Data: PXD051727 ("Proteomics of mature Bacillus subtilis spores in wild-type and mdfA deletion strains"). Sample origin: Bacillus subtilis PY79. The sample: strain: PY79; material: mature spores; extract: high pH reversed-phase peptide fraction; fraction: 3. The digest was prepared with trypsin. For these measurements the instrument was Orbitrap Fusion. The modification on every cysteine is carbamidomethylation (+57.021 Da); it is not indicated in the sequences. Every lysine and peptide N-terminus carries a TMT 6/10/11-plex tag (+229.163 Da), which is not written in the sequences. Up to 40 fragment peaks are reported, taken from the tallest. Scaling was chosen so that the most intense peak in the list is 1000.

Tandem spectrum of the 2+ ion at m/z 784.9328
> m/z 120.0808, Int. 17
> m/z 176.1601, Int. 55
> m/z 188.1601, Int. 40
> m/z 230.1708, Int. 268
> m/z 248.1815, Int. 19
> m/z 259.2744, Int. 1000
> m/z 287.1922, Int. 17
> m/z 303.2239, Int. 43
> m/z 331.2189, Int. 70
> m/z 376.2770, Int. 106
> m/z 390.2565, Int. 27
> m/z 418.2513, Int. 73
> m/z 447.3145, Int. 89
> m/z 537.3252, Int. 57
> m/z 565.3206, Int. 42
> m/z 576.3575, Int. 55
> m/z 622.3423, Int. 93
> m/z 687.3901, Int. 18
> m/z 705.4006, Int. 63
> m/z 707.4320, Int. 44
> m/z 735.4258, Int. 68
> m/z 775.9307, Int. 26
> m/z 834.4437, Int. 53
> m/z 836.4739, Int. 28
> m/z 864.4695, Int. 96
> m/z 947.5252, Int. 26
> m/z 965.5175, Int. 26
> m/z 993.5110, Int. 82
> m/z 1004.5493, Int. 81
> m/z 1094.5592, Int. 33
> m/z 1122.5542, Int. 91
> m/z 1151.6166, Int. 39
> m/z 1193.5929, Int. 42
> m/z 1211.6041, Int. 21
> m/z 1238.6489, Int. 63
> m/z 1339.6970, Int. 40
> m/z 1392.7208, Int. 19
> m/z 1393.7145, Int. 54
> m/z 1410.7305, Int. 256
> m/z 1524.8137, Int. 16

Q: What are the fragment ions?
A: tag ion at 230.1708 | y1 at 376.2770 | b6 at 864.4695 | b4 at 622.3423 | b8 at 1122.5542 | y2 at 447.3145 | b7 at 993.5110 | y7 at 1004.5493 | b2 at 418.2513 | b1 at 331.2189 | b5 at 735.4258 | y4 at 705.4006 | y9 at 1238.6489 | a3 at 537.3252 | y3 at 576.3575 | y5 at 834.4437 | a5 at 707.4320 | a1 at 303.2239 | b9 at 1193.5929 | b3 at 565.3206 | y8 at 1151.6166 | a8 at 1094.5592 | a6 at 836.4739 | a2 at 390.2565 | y6 at 947.5252 | precursor-H2O 2+ at 775.9307 | a7 at 965.5175 | y4-H2O at 687.3901 | imm. F at 120.0808

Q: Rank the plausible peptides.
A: TSFGLEEEAK (confidence 0.99)

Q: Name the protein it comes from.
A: 3-isopropylmalate dehydrogenase (leuB, P05645), residues 308 to 317.